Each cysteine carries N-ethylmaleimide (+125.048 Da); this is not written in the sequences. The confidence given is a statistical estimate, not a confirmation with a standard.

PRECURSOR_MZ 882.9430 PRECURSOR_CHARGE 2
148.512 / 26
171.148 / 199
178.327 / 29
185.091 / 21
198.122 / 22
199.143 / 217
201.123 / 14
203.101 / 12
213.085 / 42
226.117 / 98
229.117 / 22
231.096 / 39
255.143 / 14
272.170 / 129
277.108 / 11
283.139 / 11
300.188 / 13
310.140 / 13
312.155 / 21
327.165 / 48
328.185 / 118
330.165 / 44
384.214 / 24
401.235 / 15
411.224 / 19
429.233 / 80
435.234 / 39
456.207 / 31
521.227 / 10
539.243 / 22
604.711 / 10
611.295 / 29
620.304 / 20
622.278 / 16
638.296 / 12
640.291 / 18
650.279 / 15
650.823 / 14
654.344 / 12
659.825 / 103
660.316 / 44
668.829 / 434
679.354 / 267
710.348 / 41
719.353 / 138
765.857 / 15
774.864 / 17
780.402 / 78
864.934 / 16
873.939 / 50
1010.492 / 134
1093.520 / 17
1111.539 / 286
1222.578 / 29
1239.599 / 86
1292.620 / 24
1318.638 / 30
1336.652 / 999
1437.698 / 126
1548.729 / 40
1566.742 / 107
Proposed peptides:
* VVETPQTETTPFYPR [99%]
PTMs: none; Calculated mass: 1763.8730 Da; Precursor mass error: -0.9 ppm; Explained intensity: 93%; Precursor neutral mass: 1763.871 Da
Annotation:
1336.652  y11
668.829  y11++
1111.539  y9
679.354  y5
199.143  b2
171.148  a2
719.353  y12++
1010.492  y8
272.170  y2
1437.698  y12
328.185  b3
1566.742  y13
659.825  y11-H2O++
226.117  int PQ
1239.599  y10
429.233  b4
780.402  y6
873.939  precursor-H2O++
327.165  int TPQ
330.165  int VET
660.316  y11-NH3++
213.085  int ET-H2O
710.348  y12-H2O++
1548.729  y13-H2O
231.096  int ET
435.234  y3
456.207  int ETPQ
1318.638  y11-H2O
611.295  y10-H2O++
1222.578  y10-NH3
229.117  int VE
198.122  int PQ-CO
312.155  int VET-H2O
185.091  int TT-H2O
620.304  y10++
411.224  b4-H2O
774.864  y13-H2O++
1093.520  y9-H2O
201.123  int VE-CO
255.143  y2-NH3
300.188  a3
203.101  int TT
654.344  b6

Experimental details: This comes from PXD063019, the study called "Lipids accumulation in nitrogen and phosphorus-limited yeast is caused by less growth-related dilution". Organisms in this study: Yarrowia lipolytica and Rhodotorula toruloides. Sample details: strain: IFO0880; material: cells; method: label-free data-dependent acquisition, Orbitrap Fusion Lumos. Proteins were cut into peptides with trypsin. Fragment ions were generated by HCD.